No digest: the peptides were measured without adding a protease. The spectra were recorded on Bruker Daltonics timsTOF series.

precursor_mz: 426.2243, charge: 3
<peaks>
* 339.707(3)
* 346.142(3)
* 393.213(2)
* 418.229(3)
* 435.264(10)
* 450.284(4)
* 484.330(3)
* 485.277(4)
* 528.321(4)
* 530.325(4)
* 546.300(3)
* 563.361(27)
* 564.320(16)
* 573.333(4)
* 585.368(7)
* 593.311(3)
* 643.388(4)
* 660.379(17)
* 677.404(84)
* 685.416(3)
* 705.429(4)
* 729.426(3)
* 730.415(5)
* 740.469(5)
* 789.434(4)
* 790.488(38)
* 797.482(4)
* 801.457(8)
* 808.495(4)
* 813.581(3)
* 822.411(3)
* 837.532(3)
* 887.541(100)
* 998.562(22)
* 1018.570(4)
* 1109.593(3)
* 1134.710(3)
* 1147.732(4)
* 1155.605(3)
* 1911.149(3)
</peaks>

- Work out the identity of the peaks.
  435.264 = y3, 563.361 = y4, 677.404 = y5, 790.488 = y6, 887.541 = y7, 660.379 = y5-NH3, 998.562 = y8-H2O

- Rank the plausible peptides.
  MEEPINKRLF
Est. probability: 0.99

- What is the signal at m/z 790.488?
  It is y6 at m/z 790.488: the last 6 residues (INKRLF), charge 1+.

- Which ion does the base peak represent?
  m/z 887.541 is labelled y7, which refers to the last 7 residues (PINKRLF), charge 1+.

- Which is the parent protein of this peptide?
  Cell division cycle protein 16 homolog (CDC16, Q13042), residues 95 to 104.